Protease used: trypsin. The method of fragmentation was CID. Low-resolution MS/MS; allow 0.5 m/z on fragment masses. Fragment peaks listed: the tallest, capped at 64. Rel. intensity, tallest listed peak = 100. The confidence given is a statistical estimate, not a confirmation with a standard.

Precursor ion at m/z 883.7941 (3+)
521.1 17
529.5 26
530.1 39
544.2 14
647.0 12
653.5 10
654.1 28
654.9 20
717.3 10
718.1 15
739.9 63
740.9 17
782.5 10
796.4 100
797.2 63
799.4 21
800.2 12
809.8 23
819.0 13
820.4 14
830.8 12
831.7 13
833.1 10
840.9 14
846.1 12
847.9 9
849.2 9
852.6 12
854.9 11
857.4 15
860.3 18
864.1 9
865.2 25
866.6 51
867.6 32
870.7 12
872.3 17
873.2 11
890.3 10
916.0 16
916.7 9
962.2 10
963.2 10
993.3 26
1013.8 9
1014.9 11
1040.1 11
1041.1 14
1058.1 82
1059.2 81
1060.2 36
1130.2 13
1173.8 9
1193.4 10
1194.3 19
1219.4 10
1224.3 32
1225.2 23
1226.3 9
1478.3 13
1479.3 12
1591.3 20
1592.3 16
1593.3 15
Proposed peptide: IPIVNPSTEEIIGDIPAATAEDVER
Certainty: highly likely
Other candidates: none
PTMs: none | Chemical formula: C115H189N29O42 | Monoisotopic mass: 2648.3545 Da | Precursor mass error: +2.3 ppm | Intensity explained: 20% | Measured neutral mass: 2648.360 Da | Residues the ladder does not order: I1-I12, G13-D14, P16-A17, T19-V23, E24-R25
Explained peaks: 890.3 [y8], 530.1 [y10++], 654.1 [b12++], 739.9 [b14++], 796.4 [b15++], 916.0 [b18++], 1173.8 [b23++]